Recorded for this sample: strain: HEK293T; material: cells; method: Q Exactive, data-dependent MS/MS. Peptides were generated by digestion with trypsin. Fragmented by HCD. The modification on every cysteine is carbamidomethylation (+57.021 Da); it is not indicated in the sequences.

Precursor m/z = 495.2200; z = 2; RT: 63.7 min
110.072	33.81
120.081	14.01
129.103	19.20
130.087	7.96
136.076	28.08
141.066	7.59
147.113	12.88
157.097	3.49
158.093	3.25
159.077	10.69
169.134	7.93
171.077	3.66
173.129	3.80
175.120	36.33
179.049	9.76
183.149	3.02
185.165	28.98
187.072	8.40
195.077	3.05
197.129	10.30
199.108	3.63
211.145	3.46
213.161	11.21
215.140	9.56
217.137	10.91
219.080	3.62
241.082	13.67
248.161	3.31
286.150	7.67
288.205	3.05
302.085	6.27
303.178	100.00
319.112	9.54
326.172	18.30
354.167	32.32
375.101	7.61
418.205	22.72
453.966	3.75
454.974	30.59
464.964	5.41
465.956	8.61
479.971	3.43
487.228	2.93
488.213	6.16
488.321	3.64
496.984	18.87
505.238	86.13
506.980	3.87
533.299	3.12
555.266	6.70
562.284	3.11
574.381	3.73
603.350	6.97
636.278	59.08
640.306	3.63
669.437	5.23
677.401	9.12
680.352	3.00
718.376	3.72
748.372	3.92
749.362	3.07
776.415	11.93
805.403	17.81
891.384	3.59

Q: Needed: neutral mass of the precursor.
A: The neutral mass is 988.425 Da, from (m/z − 1.00728) × 2.

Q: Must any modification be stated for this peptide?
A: Yes. On the peptide: cyclisation to pyroglutamate on the N-terminus.

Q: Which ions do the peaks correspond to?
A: y1 +R at 175.120, y2 +Q at 303.178, y3 +D at 418.205, y4 +S at 505.238, y5 +M at 636.278, y6 +I at 749.362, b2 +[Gln->pyro-Glu]-QE at 241.082, b3 +I at 354.167, y1-NH3 at 158.093, y2-NH3 at 286.150, y4-H2O at 487.228, y4-NH3 at 488.213, a3 at 326.172, int MS at 219.080

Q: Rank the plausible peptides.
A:
1) [Gln->pyro-Glu]-QEIMSDQR, good

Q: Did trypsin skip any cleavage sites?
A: No, none.